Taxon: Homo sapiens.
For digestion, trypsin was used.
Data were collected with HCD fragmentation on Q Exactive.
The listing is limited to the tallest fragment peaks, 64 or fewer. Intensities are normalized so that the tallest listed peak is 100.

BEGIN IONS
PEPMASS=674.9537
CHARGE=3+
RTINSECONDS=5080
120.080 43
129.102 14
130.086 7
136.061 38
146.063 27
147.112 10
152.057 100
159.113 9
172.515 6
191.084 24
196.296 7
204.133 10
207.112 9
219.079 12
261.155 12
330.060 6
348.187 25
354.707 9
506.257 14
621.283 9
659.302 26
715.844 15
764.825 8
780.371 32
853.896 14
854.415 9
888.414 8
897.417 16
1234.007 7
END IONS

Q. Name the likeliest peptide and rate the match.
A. MSFEILRGS(ph)DGEDSASGGK
ID confidence: very high, 99%
Close rivals: none close

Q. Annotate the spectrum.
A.
120.080 → imm(F)
129.102 → y1-H2O
130.086 → y1-NH3
147.112 → y1
191.084 → a2
204.133 → y2
219.079 → b2
261.155 → y3
348.187 → y4
506.257 → y6
621.283 → y7
659.302 → y14-H3PO4 2+
715.844 → y15-H3PO4 2+
780.371 → y16-H3PO4 2+
853.896 → y17-H3PO4 2+
897.417 → y18-H3PO4 2+

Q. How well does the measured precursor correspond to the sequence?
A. Theoretical m/z 674.9540; mass error -0.4 ppm.

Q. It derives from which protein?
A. Separin (ESPL1, Q14674), residues 1500 to 1518.

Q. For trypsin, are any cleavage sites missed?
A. The chain stayed uncut after R7, which makes 1.